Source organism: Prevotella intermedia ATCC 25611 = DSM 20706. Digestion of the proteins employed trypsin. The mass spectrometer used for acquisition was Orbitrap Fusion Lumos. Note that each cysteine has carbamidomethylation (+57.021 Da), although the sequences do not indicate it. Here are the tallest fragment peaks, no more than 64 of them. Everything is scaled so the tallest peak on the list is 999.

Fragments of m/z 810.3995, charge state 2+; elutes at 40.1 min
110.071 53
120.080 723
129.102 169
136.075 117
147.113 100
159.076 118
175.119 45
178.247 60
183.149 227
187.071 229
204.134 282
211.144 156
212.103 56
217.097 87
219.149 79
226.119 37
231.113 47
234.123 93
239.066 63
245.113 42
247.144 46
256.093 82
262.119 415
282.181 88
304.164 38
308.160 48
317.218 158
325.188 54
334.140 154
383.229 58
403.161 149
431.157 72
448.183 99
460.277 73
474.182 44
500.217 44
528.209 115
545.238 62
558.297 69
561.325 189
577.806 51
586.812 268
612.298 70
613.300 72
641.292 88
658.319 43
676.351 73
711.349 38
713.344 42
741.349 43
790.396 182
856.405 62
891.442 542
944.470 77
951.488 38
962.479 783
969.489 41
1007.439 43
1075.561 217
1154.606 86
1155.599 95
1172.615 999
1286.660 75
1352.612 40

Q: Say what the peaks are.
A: y(1) +K 147.11 | y(2) +G 204.13 | y(3) +L 317.22 | y(4) +E(me) 460.28 | y(5) +T 561.33 | y(6) +D 676.35 | y(7) +N 790.40 | y(8) +T 891.44 | y(9) +A 962.48 | y(10) +L 1075.56 | y(11) +P 1172.62 | y(11)++ 586.81 | y(12) +N 1286.66 | b(2) +GE 187.07 | b(3) +F 334.14 | b(4) +N 448.18 | b(5) +P 545.24 | b(6) +L 658.32 | y(1)-H2O 129.10 | y(9)-H2O 944.47 | y(11)-H2O 1154.61 | y(11)-NH3 1155.60 | y(11)-H2O++ 577.81 | b(4)-NH3 431.16 | b(5)-NH3 528.21 | b(6)-NH3 641.29 | b(7)-H2O 711.35 | a(2) 159.08 | PL-CO internal 183.15 | PL internal 211.14 | NP internal 212.10 | FN-CO internal 234.12 | TE(me) internal 245.11 | FN internal 262.12 | PLA internal 282.18 | NPL internal 325.19 | PLAT internal 383.23 | NDTE(me) internal 474.18 | PLATND internal 612.30 | imm(F) 120.08

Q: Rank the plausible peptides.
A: GEFNPLATNDTE(me)LGK 90%

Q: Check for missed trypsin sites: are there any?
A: None present.

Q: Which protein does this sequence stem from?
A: Uncharacterized protein (CTM46_03220, A0A2D3LJ10), residues 241 to 255; the same sequence is also encoded elsewhere (other genes: 9).